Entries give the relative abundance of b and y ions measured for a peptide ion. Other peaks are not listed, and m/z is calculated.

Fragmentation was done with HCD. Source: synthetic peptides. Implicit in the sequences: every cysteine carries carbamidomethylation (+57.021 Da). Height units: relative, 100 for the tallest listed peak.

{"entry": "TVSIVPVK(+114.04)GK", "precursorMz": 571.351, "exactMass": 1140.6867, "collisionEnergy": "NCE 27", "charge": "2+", "data": [[147.113,3,"y1"],[201.123,35,"b2"],[204.134,3,"y2"],[288.155,12,"b3"],[321.700,4,"y5 2+"],[371.235,4,"y6 2+"],[401.239,10,"b4"],[446.272,5,"y3"],[471.293,2,"y8 2+"],[500.308,6,"b5"],[545.341,1,"y4"],[642.393,100,"y5"],[741.462,35,"y6"],[854.546,9,"y7"],[941.578,70,"y8"]]}

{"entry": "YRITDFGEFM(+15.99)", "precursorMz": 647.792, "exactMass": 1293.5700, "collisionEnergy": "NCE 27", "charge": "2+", "data": [[166.053,75,"y1"],[313.122,78,"y2"],[320.172,5,"b2"],[433.256,3,"b3"],[442.164,1,"y3"],[491.735,4,"b8 2+"],[499.186,6,"y4"],[534.303,7,"b4"],[565.269,1,"b9 2+"],[646.254,5,"y5"],[649.330,21,"b5"],[761.281,1,"y6"],[796.399,20,"b6"],[853.420,14,"b7"],[982.463,100,"b8"],[1129.531,49,"b9"]]}

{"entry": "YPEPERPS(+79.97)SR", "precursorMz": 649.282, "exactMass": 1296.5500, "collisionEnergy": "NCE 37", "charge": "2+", "data": [[175.119,100,"y1"],[261.123,89,"b2"],[262.151,58,"y2"],[390.166,50,"b3"],[454.703,13,"y7 2+"],[616.261,24,"b5"],[772.362,36,"b6"],[908.399,53,"y7"]]}

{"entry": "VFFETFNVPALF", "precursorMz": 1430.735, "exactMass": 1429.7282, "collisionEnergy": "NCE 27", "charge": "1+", "data": [[247.144,8,"b2"],[279.170,6,"y2"],[394.213,6,"b3"],[447.260,33,"y4"],[523.255,10,"b4"],[546.329,6,"y5"],[624.303,11,"b5"],[771.371,14,"b6"],[885.414,49,"b7"],[984.483,100,"b8"],[1152.572,5,"b10"],[1265.656,11,"b11"]]}